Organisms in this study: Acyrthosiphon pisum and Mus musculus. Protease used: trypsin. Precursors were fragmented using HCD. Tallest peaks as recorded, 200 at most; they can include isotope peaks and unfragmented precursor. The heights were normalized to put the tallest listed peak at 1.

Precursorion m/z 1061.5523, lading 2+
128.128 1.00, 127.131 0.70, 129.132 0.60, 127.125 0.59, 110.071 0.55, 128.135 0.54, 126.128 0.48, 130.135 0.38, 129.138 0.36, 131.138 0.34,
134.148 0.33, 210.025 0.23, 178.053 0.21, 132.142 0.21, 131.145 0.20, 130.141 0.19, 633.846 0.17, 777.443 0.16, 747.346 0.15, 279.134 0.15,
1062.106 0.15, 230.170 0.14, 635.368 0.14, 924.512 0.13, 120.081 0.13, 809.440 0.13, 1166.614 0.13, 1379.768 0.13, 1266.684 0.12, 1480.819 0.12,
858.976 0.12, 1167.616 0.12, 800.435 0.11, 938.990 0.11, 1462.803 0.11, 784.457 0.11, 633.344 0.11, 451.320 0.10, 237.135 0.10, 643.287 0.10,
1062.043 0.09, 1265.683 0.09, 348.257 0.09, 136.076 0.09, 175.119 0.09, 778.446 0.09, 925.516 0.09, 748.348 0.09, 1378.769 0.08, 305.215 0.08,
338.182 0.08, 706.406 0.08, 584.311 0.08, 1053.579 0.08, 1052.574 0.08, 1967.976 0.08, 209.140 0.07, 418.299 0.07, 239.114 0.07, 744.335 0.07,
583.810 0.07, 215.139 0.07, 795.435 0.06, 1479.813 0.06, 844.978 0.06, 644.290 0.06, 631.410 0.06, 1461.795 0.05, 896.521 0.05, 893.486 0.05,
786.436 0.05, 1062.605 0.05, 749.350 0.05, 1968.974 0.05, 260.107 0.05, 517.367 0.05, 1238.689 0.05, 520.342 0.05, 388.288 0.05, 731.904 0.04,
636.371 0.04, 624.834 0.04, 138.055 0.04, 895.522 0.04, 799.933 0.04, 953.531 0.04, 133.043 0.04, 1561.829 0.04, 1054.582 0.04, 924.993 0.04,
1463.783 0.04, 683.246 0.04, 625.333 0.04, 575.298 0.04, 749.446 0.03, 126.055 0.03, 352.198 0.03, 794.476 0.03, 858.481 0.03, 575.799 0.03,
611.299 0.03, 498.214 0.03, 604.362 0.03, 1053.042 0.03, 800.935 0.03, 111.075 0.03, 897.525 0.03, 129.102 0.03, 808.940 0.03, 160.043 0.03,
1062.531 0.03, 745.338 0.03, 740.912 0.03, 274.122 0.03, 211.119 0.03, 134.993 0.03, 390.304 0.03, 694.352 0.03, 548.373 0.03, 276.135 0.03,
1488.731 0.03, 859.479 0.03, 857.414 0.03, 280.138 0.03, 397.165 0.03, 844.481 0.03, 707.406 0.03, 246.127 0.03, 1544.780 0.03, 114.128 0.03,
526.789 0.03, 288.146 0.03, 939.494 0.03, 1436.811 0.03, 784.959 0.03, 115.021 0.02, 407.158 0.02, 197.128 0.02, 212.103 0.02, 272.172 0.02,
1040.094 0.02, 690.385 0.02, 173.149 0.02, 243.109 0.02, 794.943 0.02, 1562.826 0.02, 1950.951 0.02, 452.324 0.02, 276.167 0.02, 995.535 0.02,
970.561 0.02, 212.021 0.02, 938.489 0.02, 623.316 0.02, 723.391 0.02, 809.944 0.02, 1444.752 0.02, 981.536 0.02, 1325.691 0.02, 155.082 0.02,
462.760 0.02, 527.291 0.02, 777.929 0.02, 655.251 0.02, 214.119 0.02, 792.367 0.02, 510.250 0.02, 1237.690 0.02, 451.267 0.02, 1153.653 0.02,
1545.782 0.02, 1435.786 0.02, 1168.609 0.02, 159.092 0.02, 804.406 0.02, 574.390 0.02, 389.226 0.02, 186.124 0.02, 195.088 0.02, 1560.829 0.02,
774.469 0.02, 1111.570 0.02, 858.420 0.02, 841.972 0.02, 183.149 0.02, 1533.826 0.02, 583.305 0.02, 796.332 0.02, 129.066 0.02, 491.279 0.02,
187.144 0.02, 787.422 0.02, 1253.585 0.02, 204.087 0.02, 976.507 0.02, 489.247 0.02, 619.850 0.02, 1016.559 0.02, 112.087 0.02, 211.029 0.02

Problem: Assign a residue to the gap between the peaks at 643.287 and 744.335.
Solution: It works out to 101.048, which fits threonine (T) (residue mass 101.048).

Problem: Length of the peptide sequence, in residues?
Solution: The peptide is 16 residues long.

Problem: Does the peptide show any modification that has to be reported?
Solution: Yes. Reportable: a TMTpro tag on K2 and carbamidomethylation on C14.

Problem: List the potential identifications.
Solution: SK(tmtpro)DAAFQNVLTHVC(cam)LD
Estimated probability: 99%

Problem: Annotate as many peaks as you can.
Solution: 407.158 = y3, 643.287 = y5, 744.335 = y6, 857.414 = y7, 520.342 = b2, 635.368 = b3, 706.406 = b4, 777.443 = b5, 924.512 = b6, 1052.574 = b7, 1166.614 = b8, 583.810 = b8^2, 1265.683 = b9, 633.344 = b9^2, 1378.769 = b10, 1479.813 = b11, 808.940 = b12^2, 858.481 = b13^2, 938.489 = b14^2, 575.298 = b8-NH3^2, 624.834 = b9-NH3^2, 1461.795 = b11-H2O, 731.904 = b11-NH3^2, 799.933 = b12-H2O^2, 749.446 = a5, 896.521 = a6, 1237.690 = a9, 1053.042 = prec-NH3^2, 338.182 = int THV, 352.198 = int LTH, 397.165 = int HVC(cam), 451.267 = int VLTH, 489.247 = int FQNV, 498.214 = int THVC(cam), 510.250 = int HVC(cam)L, 110.071 = imm H, 120.081 = imm F, 133.043 = imm C(cam), 305.215 = intact tag, 126.128 = reporter, 127.125 = reporter, 127.131 = reporter, 128.128 = reporter, 128.135 = reporter, 129.132 = reporter, 129.138 = reporter, 130.135 = reporter, 130.141 = reporter, 131.138 = reporter, 131.145 = reporter, 132.142 = reporter, 134.148 = reporter, 111.075 = imm H isotope, 575.799 = b8-NH3^2 isotope, 584.311 = b8^2 isotope, 625.333 = b9-NH3^2 isotope, 636.371 = b3 isotope, 644.290 = y5 isotope, 707.406 = b4 isotope, 745.338 = y6 isotope, 778.446 = b5 isotope, 858.420 = y7 isotope, 897.525 = a6 isotope, 925.516 = b6 isotope, 1053.579 = b7 isotope, 1054.582 = b7 2nd isotope, 1167.616 = b8 isotope, 1266.684 = b9 isotope, 1379.768 = b10 isotope

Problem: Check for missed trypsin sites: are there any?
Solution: The chain stayed uncut after K2, which makes 1.

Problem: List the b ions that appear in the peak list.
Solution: b2, b3, b4, b5, b6, b7, b8, b9, b10, b11, b12, b13 and b14.

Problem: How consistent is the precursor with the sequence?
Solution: theoretical_mz=1061.5497; error=+2.4 ppm.